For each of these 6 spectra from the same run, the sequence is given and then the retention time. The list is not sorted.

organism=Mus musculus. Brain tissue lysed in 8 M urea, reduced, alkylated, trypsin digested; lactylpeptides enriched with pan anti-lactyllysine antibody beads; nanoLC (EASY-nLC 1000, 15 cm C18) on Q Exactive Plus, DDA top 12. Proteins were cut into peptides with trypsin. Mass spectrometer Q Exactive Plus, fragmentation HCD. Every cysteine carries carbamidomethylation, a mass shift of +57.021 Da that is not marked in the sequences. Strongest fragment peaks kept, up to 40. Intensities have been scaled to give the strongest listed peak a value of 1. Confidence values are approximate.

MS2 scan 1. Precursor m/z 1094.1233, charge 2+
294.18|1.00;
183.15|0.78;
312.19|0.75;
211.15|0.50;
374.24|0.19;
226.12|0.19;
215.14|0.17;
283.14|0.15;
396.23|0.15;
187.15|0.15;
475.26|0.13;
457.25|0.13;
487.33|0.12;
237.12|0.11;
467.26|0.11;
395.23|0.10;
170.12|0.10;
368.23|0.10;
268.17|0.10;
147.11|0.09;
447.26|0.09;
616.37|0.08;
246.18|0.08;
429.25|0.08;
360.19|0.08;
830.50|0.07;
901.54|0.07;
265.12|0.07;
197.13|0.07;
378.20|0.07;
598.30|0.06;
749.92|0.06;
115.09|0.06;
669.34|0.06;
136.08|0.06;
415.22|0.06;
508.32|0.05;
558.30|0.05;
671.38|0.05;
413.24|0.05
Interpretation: LTPITYPQGLAMAK[hydroxyisobutyryl]EIGAVK
Confidence: 0.90
Fragment assignments: 136.08 immonium Y, 147.11 y1, 183.15 internal PI-CO, 187.15 a2, 197.13 b2-H2O, 211.15 internal PI, 215.14 b2, 226.12 internal PQ, 237.12 internal TY-CO, 246.18 y2, 265.12 internal TY, 283.14 internal PQG, 294.18 b3-H2O, 312.19 b3, 360.19 internal ITY-H2O, 374.24 y4, 378.20 internal ITY, 396.23 internal PQGL, 413.24 internal TPIT, 415.22 internal AK[hydroxyisobutyryl]E, 467.26 internal PQGLA, 475.26 internal PITY, 487.33 y5, 508.32 b5-H2O, 616.37 y6, 671.38 b6-H2O, 749.92 y14²⁺, 830.50 y7, 901.54 y8
RT (min): 45.7

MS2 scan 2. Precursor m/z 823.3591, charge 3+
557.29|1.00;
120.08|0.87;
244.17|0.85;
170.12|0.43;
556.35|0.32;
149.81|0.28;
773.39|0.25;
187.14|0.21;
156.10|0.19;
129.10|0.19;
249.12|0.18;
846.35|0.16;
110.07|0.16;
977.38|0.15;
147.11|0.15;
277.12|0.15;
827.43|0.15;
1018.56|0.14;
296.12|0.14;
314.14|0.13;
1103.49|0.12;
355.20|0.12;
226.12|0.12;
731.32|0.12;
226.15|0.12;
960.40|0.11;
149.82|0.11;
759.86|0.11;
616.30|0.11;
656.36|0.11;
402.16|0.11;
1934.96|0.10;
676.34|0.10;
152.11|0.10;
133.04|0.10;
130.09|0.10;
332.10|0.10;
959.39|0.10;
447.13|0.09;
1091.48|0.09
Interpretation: DSAQK[hydroxyisobutyryl]DDMIFEDCGNVPSEPK
Confidence: 0.90
Fragment assignments: 120.08 immonium F, 129.10 y1-H2O, 130.09 y1-NH3, 133.04 immonium C(cam), 147.11 y1, 226.15 y2-H2O, 244.17 y2, 249.12 internal FE-CO, 277.12 internal FE, 296.12 internal PSE-H2O, 314.14 internal PSE, 332.10 internal CGN, 355.20 y3-H2O, 402.16 b4, 447.13 internal DCGN, 557.29 y5, 616.30 b5, 656.36 y6, 731.32 b6, 827.43 y8, 846.35 b7, 959.39 b8-H2O, 960.40 b8-H2O isotope, 977.38 b8
RT (min): 31.5

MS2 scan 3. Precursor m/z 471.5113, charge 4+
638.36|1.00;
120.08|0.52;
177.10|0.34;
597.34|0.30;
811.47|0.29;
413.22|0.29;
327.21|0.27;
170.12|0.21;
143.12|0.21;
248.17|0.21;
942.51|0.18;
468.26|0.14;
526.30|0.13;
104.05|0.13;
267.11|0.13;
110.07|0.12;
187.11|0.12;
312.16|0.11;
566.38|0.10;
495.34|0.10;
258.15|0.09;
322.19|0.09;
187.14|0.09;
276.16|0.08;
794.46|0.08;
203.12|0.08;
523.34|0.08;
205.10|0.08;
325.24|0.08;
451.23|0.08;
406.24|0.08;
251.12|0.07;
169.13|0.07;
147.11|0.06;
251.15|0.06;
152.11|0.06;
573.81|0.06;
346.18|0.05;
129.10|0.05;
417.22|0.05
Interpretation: GLRPVDVGFMK[hydroxyisobutyryl]ALHEK
Confidence: 0.90
Fragment assignments: 104.05 immonium M, 110.07 immonium H, 120.08 immonium F, 129.10 y1-H2O, 143.12 a2, 147.11 y1, 177.10 internal GF-CO, 205.10 internal GF, 251.15 internal LH, 258.15 y2-H2O, 267.11 internal HE, 276.16 y2, 312.16 internal PVD, 322.19 internal ALH, 327.21 b3, 346.18 internal MK[hydroxyisobutyryl], 406.24 y6²⁺, 413.22 y3, 417.22 internal MK[hydroxyisobutyryl]A, 451.23 internal ALHE, 468.26 internal RPVD, 495.34 a5, 523.34 b5, 526.30 y4, 573.81 y9²⁺, 597.34 y5, 638.36 b6, 794.46 b8, 811.47 y6, 942.51 y7
RT (min): 31.3

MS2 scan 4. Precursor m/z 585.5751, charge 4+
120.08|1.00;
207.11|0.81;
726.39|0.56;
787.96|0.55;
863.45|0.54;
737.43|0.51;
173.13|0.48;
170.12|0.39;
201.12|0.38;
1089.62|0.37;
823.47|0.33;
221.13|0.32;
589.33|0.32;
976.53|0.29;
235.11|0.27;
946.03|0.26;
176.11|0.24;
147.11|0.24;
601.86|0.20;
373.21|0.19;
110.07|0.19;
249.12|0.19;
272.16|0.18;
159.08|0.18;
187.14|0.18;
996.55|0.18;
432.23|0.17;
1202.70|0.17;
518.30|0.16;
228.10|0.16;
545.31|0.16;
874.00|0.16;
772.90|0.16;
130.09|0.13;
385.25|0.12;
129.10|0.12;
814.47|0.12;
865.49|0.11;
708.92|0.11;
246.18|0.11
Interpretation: ISFTGSTATGK[hydroxyisobutyryl]ILLHHAANSVK
Confidence: 0.90
Fragment assignments: 110.07 immonium H, 120.08 immonium F, 129.10 y1-H2O, 130.09 y1-NH3, 147.11 y1, 159.08 internal TG, 173.13 a2, 201.12 b2, 207.11 internal SF-CO, 221.13 internal FT-CO, 235.11 internal SF, 246.18 y2, 249.12 internal FT, 272.16 internal GK[hydroxyisobutyryl], 373.21 internal TGK[hydroxyisobutyryl], 385.25 internal GK[hydroxyisobutyryl]I, 432.23 y8²⁺, 518.30 y5, 545.31 y10²⁺, 589.33 y6, 601.86 y11²⁺, 708.92 y12²⁺, 726.39 y7, 737.43 y13²⁺, 787.96 y14²⁺, 814.47 y15-H2O²⁺, 823.47 y15²⁺, 863.45 y8, 865.49 y16-NH3²⁺, 874.00 y16²⁺, 946.03 y18²⁺, 976.53 y9, 996.55 y19²⁺, 1089.62 y10, 1202.70 y11
RT (min): 30.9

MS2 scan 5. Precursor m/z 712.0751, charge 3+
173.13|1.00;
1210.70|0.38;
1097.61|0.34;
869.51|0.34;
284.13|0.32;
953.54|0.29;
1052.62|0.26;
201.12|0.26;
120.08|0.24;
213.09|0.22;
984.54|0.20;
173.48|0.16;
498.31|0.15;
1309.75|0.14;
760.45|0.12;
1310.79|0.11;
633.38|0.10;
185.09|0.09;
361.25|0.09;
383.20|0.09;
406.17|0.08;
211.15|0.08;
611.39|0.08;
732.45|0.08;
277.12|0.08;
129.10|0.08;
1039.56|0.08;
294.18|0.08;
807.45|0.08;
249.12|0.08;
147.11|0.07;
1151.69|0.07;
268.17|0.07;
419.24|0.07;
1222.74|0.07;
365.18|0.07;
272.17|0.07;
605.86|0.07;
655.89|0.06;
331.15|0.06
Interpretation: TVSGVNGPLVILDHVK[hydroxyisobutyryl]FPR
Confidence: 0.90
Fragment assignments: 120.08 immonium F, 173.13 a2, 201.12 b2, 211.15 internal PL, 268.17 internal GPL, 272.17 y2, 419.24 y3, 605.86 y9²⁺, 633.38 y4, 732.45 y5, 760.45 y12²⁺, 807.45 b9-H2O, 869.51 y6, 984.54 y7, 1097.61 y8, 1210.70 y9, 1309.75 y10
RT (min): 45.8

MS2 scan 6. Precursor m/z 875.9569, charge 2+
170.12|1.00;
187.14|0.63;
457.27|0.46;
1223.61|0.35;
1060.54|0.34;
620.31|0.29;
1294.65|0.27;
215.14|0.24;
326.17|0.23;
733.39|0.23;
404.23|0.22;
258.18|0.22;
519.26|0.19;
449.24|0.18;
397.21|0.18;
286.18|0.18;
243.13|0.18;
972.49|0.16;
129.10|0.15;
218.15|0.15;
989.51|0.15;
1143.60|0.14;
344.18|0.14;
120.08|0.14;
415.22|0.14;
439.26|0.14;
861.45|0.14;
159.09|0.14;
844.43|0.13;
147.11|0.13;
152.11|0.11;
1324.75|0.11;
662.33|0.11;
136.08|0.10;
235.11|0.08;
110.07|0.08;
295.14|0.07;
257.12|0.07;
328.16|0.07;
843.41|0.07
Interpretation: IEK[hydroxyisobutyryl]AYAQQLTDWAK
Confidence: 0.90
Fragment assignments: 129.10 y1-H2O, 136.08 immonium Y, 147.11 y1, 159.09 immonium W, 215.14 a2, 218.15 y2, 235.11 internal AY, 243.13 b2, 257.12 internal QQ, 258.18 internal K[hydroxyisobutyryl]A-CO, 286.18 internal K[hydroxyisobutyryl]A, 326.17 internal EK[hydroxyisobutyryl]-H2O, 328.16 internal AQQ, 344.18 internal EK[hydroxyisobutyryl], 397.21 internal EK[hydroxyisobutyryl]A-H2O, 404.23 y3, 415.22 internal EK[hydroxyisobutyryl]A, 439.26 b3-H2O, 449.24 internal K[hydroxyisobutyryl]AY, 457.27 b3, 519.26 y4, 620.31 y5, 733.39 y6, 844.43 y7-NH3, 861.45 y7, 972.49 y8-NH3, 989.51 y8, 1060.54 y9, 1223.61 y10, 1294.65 y11
RT (min): 33.6